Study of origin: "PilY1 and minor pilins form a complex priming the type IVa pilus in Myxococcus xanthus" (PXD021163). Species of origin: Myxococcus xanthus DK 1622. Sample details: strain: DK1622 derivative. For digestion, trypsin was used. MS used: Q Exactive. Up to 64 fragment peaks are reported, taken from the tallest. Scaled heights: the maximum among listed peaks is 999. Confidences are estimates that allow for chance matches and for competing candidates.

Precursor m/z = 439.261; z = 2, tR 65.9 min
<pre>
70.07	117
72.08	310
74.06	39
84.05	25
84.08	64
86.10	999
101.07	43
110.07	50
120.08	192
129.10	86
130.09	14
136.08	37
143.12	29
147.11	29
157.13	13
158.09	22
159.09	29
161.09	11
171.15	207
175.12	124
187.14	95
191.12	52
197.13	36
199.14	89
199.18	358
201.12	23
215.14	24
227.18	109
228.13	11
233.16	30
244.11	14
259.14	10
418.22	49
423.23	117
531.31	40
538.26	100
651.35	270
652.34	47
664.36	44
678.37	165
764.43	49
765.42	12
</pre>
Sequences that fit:
1. LLLDFTR | 99%
Molecular formula: C41H68N10O11
Monoisotopic mass: 876.5069 Da
Cleavages seen: 5 of 6
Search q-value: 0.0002
From protein: histidine kinase (todK, Q1CX03)
Protein positions: 320-326
Species: Myxococcus xanthus
Precursor neutral mass: 876.507 Da
Assignments: imm. L/I (86.10), a2 (199.18), y5 (651.35), imm. F (120.08), y1 (175.12), y3 (423.23), b2 (227.18), y4 (538.26), y6 (764.43), imm. T (74.06), y1-NH3 (158.09), y2-NH3 (259.14)